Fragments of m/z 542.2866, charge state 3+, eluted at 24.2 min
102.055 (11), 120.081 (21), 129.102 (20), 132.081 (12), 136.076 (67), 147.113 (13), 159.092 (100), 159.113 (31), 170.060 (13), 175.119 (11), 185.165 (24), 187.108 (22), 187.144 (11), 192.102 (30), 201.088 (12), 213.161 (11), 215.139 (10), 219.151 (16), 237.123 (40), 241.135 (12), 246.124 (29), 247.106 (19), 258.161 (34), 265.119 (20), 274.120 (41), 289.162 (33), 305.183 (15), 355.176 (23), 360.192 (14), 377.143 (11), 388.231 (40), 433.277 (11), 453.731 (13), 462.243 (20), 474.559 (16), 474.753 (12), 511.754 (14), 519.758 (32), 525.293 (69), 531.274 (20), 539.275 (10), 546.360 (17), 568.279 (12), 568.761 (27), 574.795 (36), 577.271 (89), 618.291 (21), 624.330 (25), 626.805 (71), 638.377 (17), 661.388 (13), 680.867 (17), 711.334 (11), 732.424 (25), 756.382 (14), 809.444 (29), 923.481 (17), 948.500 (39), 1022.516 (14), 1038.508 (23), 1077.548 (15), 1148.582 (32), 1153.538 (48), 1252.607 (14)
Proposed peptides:
1) YTLVAESEADLKTGK [confident]
Modifications: none
Chemical formula: C71H117N17O26
Error: +1.5 ppm
Explained intensity: 31%
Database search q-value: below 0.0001
From protein: Transcription elongation factor GreA (greA, F0RE72)
Protein's organism: Cellulophaga lytica
Precursor neutral mass: 1623.838 Da
Marked peaks:
102.055 11 Imm-E
120.081 21 ?
129.102 20 y1-H2O+
132.081 12 ?
136.076 67 Imm-Y
147.113 13 y1+
159.092 100 ?
159.113 31 ?
170.060 13 ?
175.119 11 ?
185.165 24 ?
187.108 22 y2-NH3+
187.144 11 ?
192.102 30 ?
201.088 12 ?
213.161 11 ?
215.139 10 ?
219.151 16 ?
237.123 40 a2+
241.135 12 ?
246.124 29 ?
247.106 19 b2-H2O+
258.161 34 ?
265.119 20 b2+
274.120 41 ?
289.162 33 ?
305.183 15 y3+
355.176 23 ?
360.192 14 b3-H2O+
377.143 11 ?
388.231 40 ?
433.277 11 y4+
453.731 13 ?
462.243 20 ?
474.559 16 ?
474.753 12 y9++
511.754 14 ?
519.758 32 ?
525.293 69 ?
531.274 20 ?
539.275 10 y10++
546.360 17 y5+
568.279 12 ?
568.761 27 ?
574.795 36 y11++
577.271 89 ?
618.291 21 ?
624.330 25 y12++
626.805 71 ?
638.377 17 ?
661.388 13 y6+
680.867 17 y13++
711.334 11 ?
732.424 25 y7+
756.382 14 ?
809.444 29 ?
923.481 17 ?
948.500 39 y9+
1022.516 14 ?
1038.508 23 ?
1077.548 15 y10+
1148.582 32 y11+
1153.538 48 ?
1252.607 14 ?
Apparently also in the isolation window: VSWVDDNGNIHVNR [z=3] - y1+ 175.119, y2+ 289.162, y3+ 388.231, y4+ 525.293, y5+ 638.377, y7+ 809.444, y8+ 923.481, y9+ 1038.508, y10+ 1153.538, y11+ 1252.607

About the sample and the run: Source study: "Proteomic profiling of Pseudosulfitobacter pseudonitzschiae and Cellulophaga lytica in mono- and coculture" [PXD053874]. The study's record names Cellulophaga lytica and Pseudosulfitobacter pseudonitzschiae. Sample details: material: cells from agar colonies; medium: RMAR agar (1.2% agar). Peptides were produced with trypsin as the protease. Run on Orbitrap Exploris 480, fragmented with HCD.